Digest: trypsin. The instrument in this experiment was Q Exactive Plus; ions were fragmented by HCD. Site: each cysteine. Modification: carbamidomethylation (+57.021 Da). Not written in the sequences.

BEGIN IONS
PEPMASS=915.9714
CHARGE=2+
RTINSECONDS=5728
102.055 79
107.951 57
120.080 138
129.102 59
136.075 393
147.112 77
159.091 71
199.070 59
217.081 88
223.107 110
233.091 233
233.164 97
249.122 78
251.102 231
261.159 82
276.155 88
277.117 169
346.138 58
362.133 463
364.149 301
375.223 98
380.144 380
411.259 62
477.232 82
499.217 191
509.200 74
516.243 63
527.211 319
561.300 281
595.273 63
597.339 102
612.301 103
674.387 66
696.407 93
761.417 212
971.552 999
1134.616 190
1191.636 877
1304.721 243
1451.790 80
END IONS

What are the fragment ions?
971.552 -> y8; 1191.636 -> y10; 362.133 -> b3-H2O; 136.075 -> Imm-Y; 380.144 -> b3; 527.211 -> b4; 364.149 -> int. SEF; 561.300 -> y4; 1304.721 -> y11; 233.091 -> b2-H2O; 251.102 -> b2; 761.417 -> y6; 499.217 -> a4; 1134.616 -> y9; 277.117 -> int. EF; 120.080 -> Imm-F; 223.107 -> a2; 597.339 -> int. PISLW; 375.223 -> y3; 233.164 -> int. FI-CO; 696.407 -> int. PISLWV; 276.155 -> y2; 217.081 -> int. SE; 477.232 -> int. SEFI; 261.159 -> int. FI; 1451.790 -> y12; 102.055 -> Imm-E; 249.122 -> int. EF-CO; 147.112 -> y1; 509.200 -> b4-H2O; 159.091 -> Imm-W; 674.387 -> y5; 411.259 -> int. PISL; 199.070 -> int. SE-H2O; 129.102 -> y1-H2O; 346.138 -> int. SEF-H2O

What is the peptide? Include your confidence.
{"YSEFIGYPISLWVEK": "99%"}

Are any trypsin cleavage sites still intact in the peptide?
Missed sites: 0.

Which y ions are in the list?
y1, y2, y3, y4, y5, y6, y8, y9, y10, y11 and y12.

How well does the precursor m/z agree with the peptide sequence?
Calc. m/z 915.9693, error +2.3 ppm.